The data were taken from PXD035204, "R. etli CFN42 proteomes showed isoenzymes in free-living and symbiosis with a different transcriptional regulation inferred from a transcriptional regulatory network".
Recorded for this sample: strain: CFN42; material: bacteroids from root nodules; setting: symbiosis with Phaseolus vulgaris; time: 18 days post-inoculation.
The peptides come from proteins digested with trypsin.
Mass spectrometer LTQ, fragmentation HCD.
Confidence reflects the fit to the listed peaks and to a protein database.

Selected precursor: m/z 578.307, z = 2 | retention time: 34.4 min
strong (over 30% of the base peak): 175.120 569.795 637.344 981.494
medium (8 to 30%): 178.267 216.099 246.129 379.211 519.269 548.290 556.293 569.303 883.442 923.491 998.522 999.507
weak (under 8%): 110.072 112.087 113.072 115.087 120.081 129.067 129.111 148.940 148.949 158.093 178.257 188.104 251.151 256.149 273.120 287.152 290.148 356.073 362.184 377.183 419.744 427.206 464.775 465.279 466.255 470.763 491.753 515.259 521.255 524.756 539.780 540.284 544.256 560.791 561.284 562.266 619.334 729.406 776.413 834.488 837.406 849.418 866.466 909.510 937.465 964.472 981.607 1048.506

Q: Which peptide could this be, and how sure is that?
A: TNFRPLHDR
Estimated confidence: firm, 99%

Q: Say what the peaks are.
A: 110.072 Imm-H, 112.087 Imm-R-NH3, 120.081 Imm-F, 158.093 y1-NH3, 175.120 y1, 188.104 a2, 216.099 b2, 251.151 internal-LH, 273.120 y2-NH3, 290.148 y2, 427.206 y3, 470.763 y7++, 519.269 b4, 569.303 precursor-H2O++, 569.795 precursor-NH3++, 619.334 y5-H2O, 637.344 y5, 729.406 b6, 776.413 y6-NH3, 866.466 b7, 923.491 y7-NH3, 964.472 b8-NH3, 981.494 b8

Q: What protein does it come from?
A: Co-chaperonin GroES (groESch1, Q2KBZ6), residues 4 to 12.

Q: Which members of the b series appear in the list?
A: b2, b4, b6, b7 and b8.

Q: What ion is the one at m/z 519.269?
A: m/z: 519.269 | Ion: b4 | Description: the first 4 residues (TNFR), charge 1+